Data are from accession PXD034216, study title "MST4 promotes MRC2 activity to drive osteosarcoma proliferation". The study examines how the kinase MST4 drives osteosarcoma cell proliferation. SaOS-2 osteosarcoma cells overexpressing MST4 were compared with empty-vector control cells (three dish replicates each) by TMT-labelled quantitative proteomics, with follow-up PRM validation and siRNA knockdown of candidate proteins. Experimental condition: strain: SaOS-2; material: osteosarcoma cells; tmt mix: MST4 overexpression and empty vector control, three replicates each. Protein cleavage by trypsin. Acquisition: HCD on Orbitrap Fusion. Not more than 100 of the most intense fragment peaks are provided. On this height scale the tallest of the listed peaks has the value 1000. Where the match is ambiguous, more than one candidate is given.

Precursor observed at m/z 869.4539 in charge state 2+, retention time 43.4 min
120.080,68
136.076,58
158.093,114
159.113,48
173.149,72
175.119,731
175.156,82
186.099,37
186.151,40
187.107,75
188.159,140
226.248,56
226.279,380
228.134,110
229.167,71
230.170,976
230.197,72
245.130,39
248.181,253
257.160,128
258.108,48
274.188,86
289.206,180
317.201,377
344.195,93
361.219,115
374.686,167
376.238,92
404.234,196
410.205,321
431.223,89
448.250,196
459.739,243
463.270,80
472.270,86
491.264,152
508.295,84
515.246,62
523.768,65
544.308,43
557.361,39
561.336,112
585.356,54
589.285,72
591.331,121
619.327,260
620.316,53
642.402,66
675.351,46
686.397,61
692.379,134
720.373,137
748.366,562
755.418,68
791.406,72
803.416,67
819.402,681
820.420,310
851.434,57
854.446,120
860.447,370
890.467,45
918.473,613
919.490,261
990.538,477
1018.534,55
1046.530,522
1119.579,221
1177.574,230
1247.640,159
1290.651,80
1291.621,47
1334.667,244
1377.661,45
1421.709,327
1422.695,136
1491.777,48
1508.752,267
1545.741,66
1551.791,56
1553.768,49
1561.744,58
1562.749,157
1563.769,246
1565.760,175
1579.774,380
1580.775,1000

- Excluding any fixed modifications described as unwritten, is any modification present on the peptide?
  Yes. Modification entry: a TMT 6/10/11-plex tag on the N-terminus.

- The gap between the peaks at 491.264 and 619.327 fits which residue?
  The gap amounts to 128.063; the matching residue is glutamine (Q) at residue mass 128.059.

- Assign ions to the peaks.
  175.119 y1+; 274.188 y2+; 361.219 y3+; 448.250 y4+; 561.336 y5+; 692.379 y6+; 919.490 y8+; 990.538 y9+; 1119.579 y10+; 1247.640 y11+; 1334.667 y12+; 1421.709 y13+; 317.201 b1+; 404.234 b2+; 491.264 b3+; 619.327 b4+; 748.366 b5+; 819.402 b6+; 918.473 b7+; 1046.530 b8+; 1177.574 b9+; 1290.651 b10+; 1563.769 b13+; 158.093 y1-NH3+; 257.160 y2-NH3+; 344.195 y3-NH3+; 431.223 y4-NH3+; 544.308 y5-NH3+; 675.351 y6-NH3+; 803.416 y7-NH3+; 289.206 a1+; 376.238 a2+; 463.270 a3+; 591.331 a4+; 720.373 a5+; 791.406 a6+; 1018.534 a8+; 860.447 precursor-H2O++; 159.113 internal SV-CO; 187.107 internal SV; 228.134 internal VQ; 245.130 internal ML; 258.108 internal QE; 230.170 whole tag

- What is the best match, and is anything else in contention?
  [+229.1629]-SSSQEAVQMLSSVR (confidence 0.99)